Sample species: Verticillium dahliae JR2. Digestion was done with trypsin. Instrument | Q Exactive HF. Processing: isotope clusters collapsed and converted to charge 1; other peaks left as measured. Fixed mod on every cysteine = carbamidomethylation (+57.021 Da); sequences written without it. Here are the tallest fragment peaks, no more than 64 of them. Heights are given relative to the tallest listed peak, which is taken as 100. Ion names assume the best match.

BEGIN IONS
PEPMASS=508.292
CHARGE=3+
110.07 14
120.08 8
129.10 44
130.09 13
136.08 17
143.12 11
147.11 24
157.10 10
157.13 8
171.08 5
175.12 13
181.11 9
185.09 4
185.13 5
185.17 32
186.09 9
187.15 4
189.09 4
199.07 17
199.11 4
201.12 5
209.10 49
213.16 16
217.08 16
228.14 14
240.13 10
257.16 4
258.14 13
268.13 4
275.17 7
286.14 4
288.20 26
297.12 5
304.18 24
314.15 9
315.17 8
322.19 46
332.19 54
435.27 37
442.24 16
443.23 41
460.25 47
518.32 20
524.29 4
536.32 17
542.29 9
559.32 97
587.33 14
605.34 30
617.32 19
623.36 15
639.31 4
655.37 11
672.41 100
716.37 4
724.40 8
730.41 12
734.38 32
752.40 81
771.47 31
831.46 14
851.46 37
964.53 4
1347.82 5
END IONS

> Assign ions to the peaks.
110.07 imm H; 129.10 y1-H2O; 130.09 y1-NH3; 147.11 y1; 157.13 int(AL-CO); 171.08 int(TS-H2O); 181.11 a2; 185.13 int(AL); 185.17 int(VL-CO); 186.09 int(QG); 189.09 int(TS); 199.07 int(SE-H2O); 209.10 b2; 213.16 int(VL); 217.08 int(SE); 228.14 int(VQ); 257.16 y2-H2O; 258.14 y2-NH3; 275.17 y2; 304.18 b3-H2O; 314.15 int(QGQ); 315.17 y3-NH3; 322.19 b3; 332.19 y3; 435.27 b4; 442.24 y8-NH3++; 443.23 y4-NH3; 460.25 y4; 536.32 b5; 542.29 y5-NH3; 559.32 y5; 605.34 b6-H2O; 623.36 b6; 655.37 y6-NH3; 672.41 y6; 724.40 a7; 734.38 b7-H2O; 752.40 b7; 771.47 y7; 851.46 b8

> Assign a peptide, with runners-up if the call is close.
HALLTSEVLVQGQK - 0.99

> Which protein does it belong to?
Fatty acid synthase subunit beta (VDGE_00631, A0A444S966), residues 1226 to 1239; it is shared, with other genes numbering 1.